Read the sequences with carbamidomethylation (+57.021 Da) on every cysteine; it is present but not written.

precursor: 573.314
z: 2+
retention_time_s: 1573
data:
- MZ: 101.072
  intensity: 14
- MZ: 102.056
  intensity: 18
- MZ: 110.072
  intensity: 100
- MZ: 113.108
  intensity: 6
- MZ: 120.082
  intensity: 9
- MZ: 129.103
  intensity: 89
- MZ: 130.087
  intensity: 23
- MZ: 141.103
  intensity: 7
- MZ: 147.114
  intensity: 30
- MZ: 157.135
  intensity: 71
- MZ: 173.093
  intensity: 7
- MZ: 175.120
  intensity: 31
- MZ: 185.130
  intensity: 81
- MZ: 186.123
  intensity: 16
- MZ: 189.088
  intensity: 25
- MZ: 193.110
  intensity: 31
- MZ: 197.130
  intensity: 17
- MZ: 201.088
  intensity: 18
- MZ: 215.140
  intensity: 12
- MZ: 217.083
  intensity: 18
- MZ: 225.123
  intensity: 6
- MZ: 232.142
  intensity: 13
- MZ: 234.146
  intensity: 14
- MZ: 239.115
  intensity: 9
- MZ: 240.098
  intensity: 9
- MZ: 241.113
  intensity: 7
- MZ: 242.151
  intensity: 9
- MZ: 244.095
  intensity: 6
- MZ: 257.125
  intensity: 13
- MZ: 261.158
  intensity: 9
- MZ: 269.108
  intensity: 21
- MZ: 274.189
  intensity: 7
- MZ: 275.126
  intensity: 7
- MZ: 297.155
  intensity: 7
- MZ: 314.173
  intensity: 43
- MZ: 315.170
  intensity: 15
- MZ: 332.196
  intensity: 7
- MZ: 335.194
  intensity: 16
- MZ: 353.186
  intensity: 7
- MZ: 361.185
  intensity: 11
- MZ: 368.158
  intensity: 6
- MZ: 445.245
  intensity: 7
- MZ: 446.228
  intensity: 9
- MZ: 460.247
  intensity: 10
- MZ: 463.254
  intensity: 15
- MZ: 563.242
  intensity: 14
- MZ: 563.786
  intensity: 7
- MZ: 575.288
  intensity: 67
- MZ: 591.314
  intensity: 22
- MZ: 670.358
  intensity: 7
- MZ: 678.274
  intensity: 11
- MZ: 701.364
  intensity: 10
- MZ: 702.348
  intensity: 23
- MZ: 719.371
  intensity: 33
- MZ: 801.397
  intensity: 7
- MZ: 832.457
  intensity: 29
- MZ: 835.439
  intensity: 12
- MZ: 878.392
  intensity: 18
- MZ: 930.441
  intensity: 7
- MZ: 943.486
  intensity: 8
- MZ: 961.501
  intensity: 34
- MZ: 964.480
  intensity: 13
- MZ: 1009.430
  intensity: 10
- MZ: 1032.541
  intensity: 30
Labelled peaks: 147.114: y1 +K, 234.146: y2 +S, 335.194: y3 +T, 463.254: y4 +Q, 591.314: y5 +Q, 719.371: y6 +Q, 832.457: y7 +I, 961.501: y8 +E, 1032.541: y9 +A, 185.130: b2 +IA, 314.173: b3 +E, 129.103: y1-H2O, 130.087: y1-NH3, 445.245: y4-H2O, 446.228: y4-NH3, 701.364: y6-H2O, 702.348: y6-NH3, 943.486: y8-H2O, 157.135: a2, 101.072: immonium Q, 102.056: immonium E
Plausible peptides:
1. IAEIQQQTSK [firm, 99%]
PTMs: none
Molecular formula: C48H84N14O18
Monoisotopic mass: 1144.6088 Da
Explained intensity: 49%
Cleavages seen: 9 of 9
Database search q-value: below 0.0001
Measured neutral mass: 1144.613 Da
Order not shown by the fragments: none

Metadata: The origin of the sample is Candida albicans. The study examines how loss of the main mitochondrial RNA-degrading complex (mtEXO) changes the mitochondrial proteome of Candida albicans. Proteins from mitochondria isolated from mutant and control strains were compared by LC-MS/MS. The sample: material: isolated mitochondria; extract: FASP trypsin digest. The proteins underwent trypsin digestion. Which instrument and fragmentation? LTQ Orbitrap Elite and HCD.